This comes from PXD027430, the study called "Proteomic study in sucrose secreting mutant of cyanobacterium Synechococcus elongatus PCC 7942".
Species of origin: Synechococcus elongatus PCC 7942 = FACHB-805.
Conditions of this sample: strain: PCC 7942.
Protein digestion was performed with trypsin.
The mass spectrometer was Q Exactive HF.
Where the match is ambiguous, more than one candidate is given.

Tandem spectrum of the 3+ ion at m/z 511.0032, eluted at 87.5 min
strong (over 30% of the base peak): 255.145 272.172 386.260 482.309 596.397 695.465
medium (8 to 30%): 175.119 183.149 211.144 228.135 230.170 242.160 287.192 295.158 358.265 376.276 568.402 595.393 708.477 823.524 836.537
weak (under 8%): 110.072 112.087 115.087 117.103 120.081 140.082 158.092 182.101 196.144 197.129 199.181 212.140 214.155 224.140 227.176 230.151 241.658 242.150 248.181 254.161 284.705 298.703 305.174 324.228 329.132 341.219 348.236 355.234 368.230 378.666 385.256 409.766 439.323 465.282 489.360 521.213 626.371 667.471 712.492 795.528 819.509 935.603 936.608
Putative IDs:
1) [TMT6plex]-GVPIVQLLPIPR	99%
Mods: a TMT 6/10/11-plex tag on the N-terminus
Calculated monoisotopic mass: 1529.9860 Da
Mass error: +1.1 ppm
Matched intensity: 86%
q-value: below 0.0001
Protein: DNA gyrase subunit A (gyrA, Q31RN3)
Position in protein: 585-596
Protein's organism: Synechococcus elongatus
Precursor neutral mass: 1529.988 Da
Peak identities: 175.119 y1+ +R | 272.172 y2+ +P | 385.256 y3+ +I | 482.309 y4+ +P | 241.658 y4++ | 595.393 y5+ +L | 708.477 y6+ +L | 836.537 y7+ +Q | 935.603 y8+ +V | 287.192 b1+ +[TMT6plex]-G | 386.260 b2+ +V | 596.397 b4+ +PI | 695.465 b5+ +V | 823.524 b6+ +Q | 936.608 b7+ +L | 158.092 y1-NH3+ | 254.161 y2-H2O+ | 255.145 y2-NH3+ | 368.230 y3-NH3+ | 465.282 y4-NH3+ | 819.509 y7-NH3+ | 358.265 a2+ | 568.402 a4+ | 667.471 a5+ | 795.528 a6+ | 183.149 internal PI-CO | 197.129 internal VP | 199.181 internal LL-CO | 211.144 internal PI | 214.155 internal QL-CO | 227.176 internal LL | 228.135 internal VQ | 242.150 internal QL | 324.228 internal LLP | 341.219 internal IVQ | 355.234 internal QLL | 112.087 immonium R-NH3 | 230.170 intact tag